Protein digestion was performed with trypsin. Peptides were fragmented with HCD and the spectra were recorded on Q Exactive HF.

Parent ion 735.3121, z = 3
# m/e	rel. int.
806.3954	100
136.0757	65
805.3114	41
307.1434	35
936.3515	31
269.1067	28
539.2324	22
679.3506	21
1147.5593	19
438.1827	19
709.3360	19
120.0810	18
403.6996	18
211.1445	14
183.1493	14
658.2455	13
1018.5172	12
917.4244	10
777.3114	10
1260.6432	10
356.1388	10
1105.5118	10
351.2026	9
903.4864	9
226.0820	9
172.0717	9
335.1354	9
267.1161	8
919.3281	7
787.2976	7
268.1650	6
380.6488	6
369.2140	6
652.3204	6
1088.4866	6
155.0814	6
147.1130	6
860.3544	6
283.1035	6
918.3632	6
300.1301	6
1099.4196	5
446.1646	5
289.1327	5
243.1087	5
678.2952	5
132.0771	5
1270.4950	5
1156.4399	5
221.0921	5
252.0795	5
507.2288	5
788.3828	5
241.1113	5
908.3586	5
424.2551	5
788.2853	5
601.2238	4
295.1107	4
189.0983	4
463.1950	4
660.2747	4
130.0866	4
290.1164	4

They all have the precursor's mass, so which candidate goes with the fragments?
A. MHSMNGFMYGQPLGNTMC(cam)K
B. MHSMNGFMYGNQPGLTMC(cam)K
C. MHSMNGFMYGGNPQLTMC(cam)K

Which one? B, MHSMNGFMYGNQPGLTMC(cam)K. The number of matched b and y ions is 13 for A, 18 for B and 14 for C.

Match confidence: 99%
Peak annotations: 120.0810: F immonium | 130.0866: y1-NH3+ | 136.0757: Y immonium | 147.1130: y1+ | 155.0814: int PG | 172.0717: int NG | 221.0921: int YG | 241.1113: a2+ | 243.1087: int NQ | 267.1161: int MY-CO | 268.1650: int PGL | 269.1067: b2+ | 289.1327: y2-H2O+ | 290.1164: y2-NH3+ | 295.1107: int MY | 300.1301: int GNQ | 307.1434: y2+ | 335.1354: int YGN | 356.1388: b3+ | 369.2140: int PGLT | 403.6996: y7++ | 438.1827: y3+ | 463.1950: int YGNQ | 539.2324: y4+ | 601.2238: b5+ | 652.3204: y5+ | 658.2455: b6+ | 709.3360: y6+ | 787.2976: b7-H2O+ | 788.2853: b7-NH3+ | 788.3828: y7-H2O+ | 805.3114: b7+ | 806.3954: y7+ | 908.3586: a8+ | 917.4244: y8-NH3+ | 919.3281: b8-NH3+ | 936.3515: b8+ | 1088.4866: y10-NH3+ | 1099.4196: b9+ | 1105.5118: y10+ | 1156.4399: b10+ | 1270.4950: b11+
Apparently also in the isolation window: IPIEDGSGEVVLSR [z=2] - 211.1445: b2+ | 903.4864: y9+ | 1018.5172: y10+ | 1147.5593: y11+ | 1260.6432: y12+